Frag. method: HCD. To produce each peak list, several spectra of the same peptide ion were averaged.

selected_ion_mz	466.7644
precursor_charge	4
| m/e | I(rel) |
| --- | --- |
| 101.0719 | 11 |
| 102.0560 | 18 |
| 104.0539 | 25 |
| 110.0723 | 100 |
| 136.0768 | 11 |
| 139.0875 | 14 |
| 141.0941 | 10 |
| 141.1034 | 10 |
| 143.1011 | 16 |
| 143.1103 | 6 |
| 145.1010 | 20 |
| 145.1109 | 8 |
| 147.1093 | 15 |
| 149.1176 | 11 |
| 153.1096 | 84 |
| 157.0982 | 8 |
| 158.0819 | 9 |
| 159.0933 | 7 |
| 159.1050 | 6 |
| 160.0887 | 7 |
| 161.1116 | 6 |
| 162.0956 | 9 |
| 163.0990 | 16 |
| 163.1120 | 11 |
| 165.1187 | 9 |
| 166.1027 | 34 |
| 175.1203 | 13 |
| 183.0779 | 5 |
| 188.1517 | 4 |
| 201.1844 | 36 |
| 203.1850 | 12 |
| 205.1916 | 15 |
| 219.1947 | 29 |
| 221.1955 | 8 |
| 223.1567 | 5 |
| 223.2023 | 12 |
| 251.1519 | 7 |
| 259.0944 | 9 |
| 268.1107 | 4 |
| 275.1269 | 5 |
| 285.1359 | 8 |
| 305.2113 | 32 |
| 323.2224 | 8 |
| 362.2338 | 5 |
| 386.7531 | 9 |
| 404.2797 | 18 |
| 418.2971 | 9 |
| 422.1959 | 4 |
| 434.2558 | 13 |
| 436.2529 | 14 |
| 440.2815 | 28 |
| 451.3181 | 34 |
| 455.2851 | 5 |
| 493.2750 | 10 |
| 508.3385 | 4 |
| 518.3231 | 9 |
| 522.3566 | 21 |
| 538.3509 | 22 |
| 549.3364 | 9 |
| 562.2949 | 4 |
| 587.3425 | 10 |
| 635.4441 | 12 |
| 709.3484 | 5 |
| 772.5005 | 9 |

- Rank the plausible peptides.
  [+304.2054]-MGSEVFHHLAK[+304.2054]
Probability: 99%
Also possible: n/a

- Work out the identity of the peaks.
  102.06 is E immonium, 104.05 is M immonium, 110.07 is H immonium, 305.21 is whole tag, 386.75 is y4++, 422.20 is internal FHH, 436.25 is b1+, 451.32 is y1+, 455.29 is y5++, 493.28 is b2+, 522.36 is y2+, 562.29 is b3-H2O+, 635.44 is y3+, 709.35 is b4+, 772.50 is y4+

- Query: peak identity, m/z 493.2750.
  m/z 493.2750 is assigned as b2+, that is, the first 2 residues (MG), charge 1+.

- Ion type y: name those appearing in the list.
  y1, y2, y3, y4 and y5.